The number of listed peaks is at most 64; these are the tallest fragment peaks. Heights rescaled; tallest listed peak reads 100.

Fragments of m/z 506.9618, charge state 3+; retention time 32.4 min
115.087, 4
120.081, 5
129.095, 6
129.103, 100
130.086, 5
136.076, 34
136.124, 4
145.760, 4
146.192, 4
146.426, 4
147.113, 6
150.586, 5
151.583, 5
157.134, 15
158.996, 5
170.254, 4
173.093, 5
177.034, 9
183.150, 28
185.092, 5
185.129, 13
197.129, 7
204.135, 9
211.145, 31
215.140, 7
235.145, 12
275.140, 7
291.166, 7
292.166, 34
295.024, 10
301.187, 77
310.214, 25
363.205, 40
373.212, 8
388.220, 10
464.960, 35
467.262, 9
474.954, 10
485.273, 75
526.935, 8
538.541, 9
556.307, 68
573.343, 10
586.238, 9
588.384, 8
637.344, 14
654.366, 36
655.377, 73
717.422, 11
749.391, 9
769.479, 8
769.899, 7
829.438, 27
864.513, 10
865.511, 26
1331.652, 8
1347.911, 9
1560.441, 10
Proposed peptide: YKPPPAPLVAPSPGK (prob. 0.99)
Modified residues: none; Elemental formula: C73H115N17O18; Share of listed intensity explained: 68%; Bond coverage: 9 of 14; Protein's organism: Homo sapiens; Precursor neutral mass: 1517.864 Da; Order taken from the database: Y1-K2, P3-A6, P7-L8
Labelled peaks:
  129.103 y1-H2O
  130.086 y1-NH3
  136.076 imm. Y
  147.113 y1
  183.150 internal-PL-CO
  185.092 internal-PS
  204.135 y2
  211.145 internal-PL
  275.140 b2-NH3
  292.166 b2
  301.187 y3
  310.214 internal-PLV
  363.205 internal-PPPA
  388.220 y4
  467.262 y5-H2O
  485.273 y5
  556.307 y6
  573.343 internal-PPPAPL
  654.366 b6
  655.377 y7
  865.511 y9

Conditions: Sample from Homo sapiens. These are HCD spectra.